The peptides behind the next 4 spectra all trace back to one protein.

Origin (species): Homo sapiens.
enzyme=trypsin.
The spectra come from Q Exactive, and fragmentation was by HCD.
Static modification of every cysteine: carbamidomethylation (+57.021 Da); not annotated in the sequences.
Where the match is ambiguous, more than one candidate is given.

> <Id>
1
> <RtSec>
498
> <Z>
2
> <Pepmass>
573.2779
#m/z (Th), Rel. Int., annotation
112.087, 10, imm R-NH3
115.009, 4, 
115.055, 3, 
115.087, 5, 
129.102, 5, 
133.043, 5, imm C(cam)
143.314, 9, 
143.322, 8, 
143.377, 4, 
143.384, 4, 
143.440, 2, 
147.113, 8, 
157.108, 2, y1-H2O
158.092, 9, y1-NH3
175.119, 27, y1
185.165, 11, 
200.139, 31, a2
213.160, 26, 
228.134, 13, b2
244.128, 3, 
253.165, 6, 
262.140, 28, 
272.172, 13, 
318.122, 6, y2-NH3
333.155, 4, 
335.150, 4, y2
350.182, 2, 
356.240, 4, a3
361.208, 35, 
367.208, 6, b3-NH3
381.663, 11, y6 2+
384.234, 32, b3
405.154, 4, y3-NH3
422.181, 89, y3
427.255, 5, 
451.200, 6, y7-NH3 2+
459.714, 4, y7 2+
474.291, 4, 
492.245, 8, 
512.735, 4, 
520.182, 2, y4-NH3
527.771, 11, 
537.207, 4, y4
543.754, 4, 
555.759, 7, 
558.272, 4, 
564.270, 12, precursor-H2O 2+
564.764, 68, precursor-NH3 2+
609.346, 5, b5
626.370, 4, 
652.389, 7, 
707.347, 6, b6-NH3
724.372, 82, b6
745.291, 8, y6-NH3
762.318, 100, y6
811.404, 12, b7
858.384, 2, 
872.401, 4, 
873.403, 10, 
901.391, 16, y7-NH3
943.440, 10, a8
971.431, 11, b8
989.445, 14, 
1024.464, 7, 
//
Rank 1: NLRPQDSCR, 0.99

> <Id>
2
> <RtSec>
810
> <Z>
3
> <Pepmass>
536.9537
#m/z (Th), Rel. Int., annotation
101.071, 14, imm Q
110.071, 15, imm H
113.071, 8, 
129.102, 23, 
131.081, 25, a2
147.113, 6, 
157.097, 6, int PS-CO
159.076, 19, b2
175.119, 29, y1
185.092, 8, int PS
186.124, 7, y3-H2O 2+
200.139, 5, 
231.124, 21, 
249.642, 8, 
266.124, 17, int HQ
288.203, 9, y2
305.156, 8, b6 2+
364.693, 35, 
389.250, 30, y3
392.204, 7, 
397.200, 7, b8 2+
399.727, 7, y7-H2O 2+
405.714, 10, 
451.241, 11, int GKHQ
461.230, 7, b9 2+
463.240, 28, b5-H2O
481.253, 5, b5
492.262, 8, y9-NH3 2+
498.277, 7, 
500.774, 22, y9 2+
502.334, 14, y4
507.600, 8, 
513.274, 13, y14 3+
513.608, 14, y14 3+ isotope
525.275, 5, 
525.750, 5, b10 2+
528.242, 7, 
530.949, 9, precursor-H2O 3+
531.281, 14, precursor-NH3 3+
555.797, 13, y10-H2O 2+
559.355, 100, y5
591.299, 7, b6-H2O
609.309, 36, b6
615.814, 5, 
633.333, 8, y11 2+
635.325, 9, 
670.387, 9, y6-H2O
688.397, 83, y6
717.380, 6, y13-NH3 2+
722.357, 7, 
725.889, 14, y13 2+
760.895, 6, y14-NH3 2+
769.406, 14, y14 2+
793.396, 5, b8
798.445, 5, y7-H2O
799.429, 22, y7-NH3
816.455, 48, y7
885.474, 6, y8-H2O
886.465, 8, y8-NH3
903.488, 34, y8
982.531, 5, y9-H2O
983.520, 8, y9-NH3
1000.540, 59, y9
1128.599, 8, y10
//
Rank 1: ASGKHQPSQEGLTLR, 0.99

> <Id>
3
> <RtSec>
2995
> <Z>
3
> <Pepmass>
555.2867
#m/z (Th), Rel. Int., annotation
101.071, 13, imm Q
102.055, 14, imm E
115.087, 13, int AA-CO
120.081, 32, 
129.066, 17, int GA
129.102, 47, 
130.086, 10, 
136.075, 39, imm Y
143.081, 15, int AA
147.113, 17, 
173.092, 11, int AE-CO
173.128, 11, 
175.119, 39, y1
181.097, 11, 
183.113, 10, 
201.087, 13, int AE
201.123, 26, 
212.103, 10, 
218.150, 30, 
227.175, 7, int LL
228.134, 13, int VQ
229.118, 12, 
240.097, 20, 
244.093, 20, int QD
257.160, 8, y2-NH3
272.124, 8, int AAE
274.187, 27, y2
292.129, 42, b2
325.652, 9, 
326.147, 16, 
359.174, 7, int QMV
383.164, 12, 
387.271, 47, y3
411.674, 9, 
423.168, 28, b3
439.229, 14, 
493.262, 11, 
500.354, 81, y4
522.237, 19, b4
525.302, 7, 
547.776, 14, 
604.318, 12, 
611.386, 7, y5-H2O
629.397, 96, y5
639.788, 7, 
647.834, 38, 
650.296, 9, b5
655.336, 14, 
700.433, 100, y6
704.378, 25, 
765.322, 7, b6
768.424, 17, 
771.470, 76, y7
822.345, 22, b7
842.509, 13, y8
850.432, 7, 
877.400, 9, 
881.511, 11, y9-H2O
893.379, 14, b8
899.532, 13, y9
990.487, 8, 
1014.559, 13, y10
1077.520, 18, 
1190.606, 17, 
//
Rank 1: YQMVQDGAAAELLVR, 0.99

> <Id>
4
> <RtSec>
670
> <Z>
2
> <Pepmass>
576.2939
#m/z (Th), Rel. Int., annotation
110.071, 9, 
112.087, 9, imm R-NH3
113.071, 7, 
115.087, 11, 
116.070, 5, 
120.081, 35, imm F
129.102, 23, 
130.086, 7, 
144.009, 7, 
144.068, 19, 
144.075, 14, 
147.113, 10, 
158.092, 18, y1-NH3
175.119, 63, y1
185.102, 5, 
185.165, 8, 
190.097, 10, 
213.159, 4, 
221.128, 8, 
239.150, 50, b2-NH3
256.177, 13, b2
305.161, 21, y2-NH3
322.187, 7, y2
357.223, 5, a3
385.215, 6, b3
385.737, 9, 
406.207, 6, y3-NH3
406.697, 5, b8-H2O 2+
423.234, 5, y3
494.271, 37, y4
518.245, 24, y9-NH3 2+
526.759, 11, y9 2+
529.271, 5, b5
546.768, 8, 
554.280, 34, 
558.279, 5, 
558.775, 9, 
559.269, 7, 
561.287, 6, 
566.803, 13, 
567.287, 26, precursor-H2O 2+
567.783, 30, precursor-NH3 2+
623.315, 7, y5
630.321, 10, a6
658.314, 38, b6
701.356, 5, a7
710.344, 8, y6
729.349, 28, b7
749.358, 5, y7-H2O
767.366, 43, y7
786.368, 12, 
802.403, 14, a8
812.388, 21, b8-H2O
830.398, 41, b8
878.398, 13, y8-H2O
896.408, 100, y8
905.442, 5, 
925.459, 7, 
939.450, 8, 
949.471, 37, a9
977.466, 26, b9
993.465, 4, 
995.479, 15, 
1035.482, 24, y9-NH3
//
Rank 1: VREGSEATFR, 0.99

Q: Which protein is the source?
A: Obscurin (OBSCN, Q5VST9).